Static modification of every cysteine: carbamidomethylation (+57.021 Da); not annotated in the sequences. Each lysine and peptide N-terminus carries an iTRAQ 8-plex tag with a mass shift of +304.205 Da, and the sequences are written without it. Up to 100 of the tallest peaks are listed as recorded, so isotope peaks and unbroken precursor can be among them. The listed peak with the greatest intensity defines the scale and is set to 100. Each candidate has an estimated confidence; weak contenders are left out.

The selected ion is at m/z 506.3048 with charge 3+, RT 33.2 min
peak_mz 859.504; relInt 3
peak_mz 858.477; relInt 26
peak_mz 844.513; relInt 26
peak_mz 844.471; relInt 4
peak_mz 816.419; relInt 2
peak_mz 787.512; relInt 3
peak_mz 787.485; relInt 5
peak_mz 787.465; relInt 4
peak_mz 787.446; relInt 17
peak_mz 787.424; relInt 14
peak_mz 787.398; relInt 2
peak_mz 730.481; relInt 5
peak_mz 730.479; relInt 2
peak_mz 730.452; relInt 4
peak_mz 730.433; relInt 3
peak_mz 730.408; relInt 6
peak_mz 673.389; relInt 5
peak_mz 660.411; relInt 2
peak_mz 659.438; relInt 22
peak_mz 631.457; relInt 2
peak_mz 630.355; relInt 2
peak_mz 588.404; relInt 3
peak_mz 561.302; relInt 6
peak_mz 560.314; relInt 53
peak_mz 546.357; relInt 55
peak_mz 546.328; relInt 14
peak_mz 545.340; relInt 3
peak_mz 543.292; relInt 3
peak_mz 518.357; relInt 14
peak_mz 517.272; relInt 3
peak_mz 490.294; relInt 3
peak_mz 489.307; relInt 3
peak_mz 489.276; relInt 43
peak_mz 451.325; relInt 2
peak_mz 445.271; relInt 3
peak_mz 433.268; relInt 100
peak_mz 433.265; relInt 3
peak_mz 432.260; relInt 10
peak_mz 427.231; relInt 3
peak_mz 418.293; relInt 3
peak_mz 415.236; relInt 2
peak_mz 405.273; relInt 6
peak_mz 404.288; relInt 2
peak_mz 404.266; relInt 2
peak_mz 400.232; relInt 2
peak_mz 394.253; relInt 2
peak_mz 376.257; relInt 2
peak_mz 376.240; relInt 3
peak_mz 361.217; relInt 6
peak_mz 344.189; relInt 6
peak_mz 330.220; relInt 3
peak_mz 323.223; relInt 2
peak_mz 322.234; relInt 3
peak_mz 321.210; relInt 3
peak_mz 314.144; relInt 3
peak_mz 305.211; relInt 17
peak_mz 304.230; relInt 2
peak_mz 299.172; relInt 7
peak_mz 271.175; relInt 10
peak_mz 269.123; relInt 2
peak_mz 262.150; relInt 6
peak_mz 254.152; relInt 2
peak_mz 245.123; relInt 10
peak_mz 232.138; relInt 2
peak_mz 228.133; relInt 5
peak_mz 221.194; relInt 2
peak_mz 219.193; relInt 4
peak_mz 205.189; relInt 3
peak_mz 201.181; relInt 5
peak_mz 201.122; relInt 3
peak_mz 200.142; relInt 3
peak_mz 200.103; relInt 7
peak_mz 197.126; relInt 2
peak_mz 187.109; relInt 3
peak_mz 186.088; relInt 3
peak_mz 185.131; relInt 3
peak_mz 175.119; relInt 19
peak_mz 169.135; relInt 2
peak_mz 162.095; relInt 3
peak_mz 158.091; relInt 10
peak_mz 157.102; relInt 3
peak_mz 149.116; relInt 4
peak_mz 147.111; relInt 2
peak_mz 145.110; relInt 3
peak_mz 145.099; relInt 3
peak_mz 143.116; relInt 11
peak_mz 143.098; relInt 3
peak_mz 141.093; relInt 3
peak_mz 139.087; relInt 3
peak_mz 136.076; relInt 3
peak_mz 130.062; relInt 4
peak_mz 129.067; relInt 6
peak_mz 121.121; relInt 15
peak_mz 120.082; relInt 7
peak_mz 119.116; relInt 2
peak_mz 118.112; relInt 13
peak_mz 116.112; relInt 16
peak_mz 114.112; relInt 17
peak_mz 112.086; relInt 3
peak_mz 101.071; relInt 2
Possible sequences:
* QLLAGGIAGAVSR | 99%
Modified residues: only the fixed ones
Formula: C59[13C]7H117N20[15N]O19
Intensity explained: 71%
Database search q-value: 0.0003
Neutral mass: 1515.893 Da
Peak identities: {"101.071": "immonium Q", "112.086": "immonium R-NH3", "114.112": "reporter", "116.112": "reporter", "118.112": "reporter", "119.116": "reporter", "121.121": "reporter", "129.067": "int AG", "158.091": "y1-NH3", "175.119": "y1", "186.088": "int AGG", "187.109": "int VS", "200.103": "int AGA", "228.133": "int GGI", "245.123": "y2-NH3", "262.150": "y2", "299.172": "int LAGG", "305.211": "cleaved tag", "344.189": "y3-NH3", "361.217": "y3", "405.273": "a1", "415.236": "y4-NH3", "432.260": "y4", "433.265": "y4 13C", "433.268": "b1", "489.276": "y5", "518.357": "a2", "543.292": "y6-NH3", "546.357": "b2", "560.314": "y6", "659.438": "b3", "673.389": "y7", "730.433": "y8", "730.479": "b4", "787.446": "y9", "787.485": "b5", "844.513": "b6", "858.477": "y10"}

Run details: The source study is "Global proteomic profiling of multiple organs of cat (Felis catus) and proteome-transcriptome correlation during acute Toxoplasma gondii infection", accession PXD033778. The biological source of the sample is Felis catus. Experimental condition: time: 7 days post-infection. The digestion used trypsin. What were the spectra measured on? TripleTOF 5600.